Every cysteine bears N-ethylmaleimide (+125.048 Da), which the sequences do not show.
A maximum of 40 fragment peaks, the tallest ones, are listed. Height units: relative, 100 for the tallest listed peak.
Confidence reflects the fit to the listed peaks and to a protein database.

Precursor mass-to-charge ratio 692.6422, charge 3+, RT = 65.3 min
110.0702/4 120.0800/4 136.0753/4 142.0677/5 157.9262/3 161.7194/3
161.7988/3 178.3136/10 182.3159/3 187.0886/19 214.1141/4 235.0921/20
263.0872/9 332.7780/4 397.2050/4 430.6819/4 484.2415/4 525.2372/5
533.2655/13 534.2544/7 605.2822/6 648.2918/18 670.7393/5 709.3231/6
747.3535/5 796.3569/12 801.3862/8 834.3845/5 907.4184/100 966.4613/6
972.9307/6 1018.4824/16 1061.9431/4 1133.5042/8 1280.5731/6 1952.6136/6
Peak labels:
ion	m/z
y5	533.27
y6 +D	648.29
y7 +V	747.35
y8 +S	834.38
y10 +PS	1018.48
y11 +D	1133.50
y12 +F	1280.57
y13++ +H	709.32
y15++ +LA	801.39
y17++ +PD	907.42
y17+++	605.28
y18++ +M	972.93
b2 +MM	263.09
b7	796.36
a2	235.09
int(PDLA)	397.21
imm H	110.07
imm F	120.08
Interpretation: MMPDLAHFDPSSVDSSPSR (confidence 99%)
Chemical formula: C87H134N24O31S2 | Error: -2.0 ppm | Share of listed intensity explained: 72% | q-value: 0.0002 | Protein: Proteophosphoglycan ppg4 (AAT19DRAFT_10834, A0A2S9ZY62) | Residues: 1-19 | Species: Rhodotorula toruloides | Order not shown by the fragments: P3-D4, L5-A6, P10-S11, S15-R19

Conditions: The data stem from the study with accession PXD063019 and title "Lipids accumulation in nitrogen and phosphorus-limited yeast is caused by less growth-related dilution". The study's record names Yarrowia lipolytica and Rhodotorula toruloides. Recorded for this sample: strain: IFO0880; material: cells; method: label-free data-dependent acquisition, Orbitrap Fusion Lumos. Digest: trypsin. The peptide ions were fragmented by HCD.